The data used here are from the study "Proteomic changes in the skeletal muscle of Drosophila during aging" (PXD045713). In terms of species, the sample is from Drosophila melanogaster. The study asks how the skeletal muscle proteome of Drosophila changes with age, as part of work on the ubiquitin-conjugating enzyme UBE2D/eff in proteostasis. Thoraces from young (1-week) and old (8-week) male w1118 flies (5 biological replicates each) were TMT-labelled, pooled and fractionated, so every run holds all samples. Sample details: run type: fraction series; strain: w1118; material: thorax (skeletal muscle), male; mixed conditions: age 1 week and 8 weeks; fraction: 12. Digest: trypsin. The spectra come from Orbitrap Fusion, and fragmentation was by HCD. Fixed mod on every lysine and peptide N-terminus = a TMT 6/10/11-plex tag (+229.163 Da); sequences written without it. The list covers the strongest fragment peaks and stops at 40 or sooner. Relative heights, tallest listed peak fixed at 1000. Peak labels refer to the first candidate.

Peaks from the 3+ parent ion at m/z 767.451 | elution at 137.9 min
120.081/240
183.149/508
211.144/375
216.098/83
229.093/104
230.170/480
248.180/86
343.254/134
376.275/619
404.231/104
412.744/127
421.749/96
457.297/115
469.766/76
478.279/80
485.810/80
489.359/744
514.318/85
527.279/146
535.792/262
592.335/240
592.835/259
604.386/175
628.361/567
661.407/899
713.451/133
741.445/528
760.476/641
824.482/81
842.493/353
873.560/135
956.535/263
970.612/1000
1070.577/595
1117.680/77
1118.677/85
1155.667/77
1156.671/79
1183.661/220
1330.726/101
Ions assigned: 376.275 [y1 +K], 489.359 [y2 +L], 604.386 [y3 +D], 661.407 [y4 +G], 760.476 [y5 +V], 873.560 [y6 +I], 970.612 [y7 +P], 485.810 [y7++], 1117.680 [y8 +F], 343.254 [b1 +L], 457.297 [b2 +N], 514.318 [b3 +G], 628.361 [b4 +N], 741.445 [b5 +L], 842.493 [b6 +T], 956.535 [b7 +N], 1070.577 [b8 +N], 1183.661 [b9 +L], 1330.726 [b10 +F], 824.482 [b6-H2O], 713.451 [a5], 1155.667 [a9], 183.149 [internal PI-CO], 211.144 [internal PI], 216.098 [internal TN], 229.093 [internal NN], 120.081 [imm F], 230.170 [intact tag], 1118.677 [y8 M+1], 1156.671 [a9 M+1]
Candidate: LNGNLTNNLFPIVGDLK (prob. 0.99)
Modifications: only the fixed ones
Formula: C99[13C]8H176N24[15N]2O29
Theoretical neutral mass: 2299.3306 Da
Intensity explained: 87%
Cleavages seen: 16 of 16
Source protein: Unc-13, isoform E (unc-13, H9XVP2)
Location: 1402-1418
Protein's organism: Drosophila melanogaster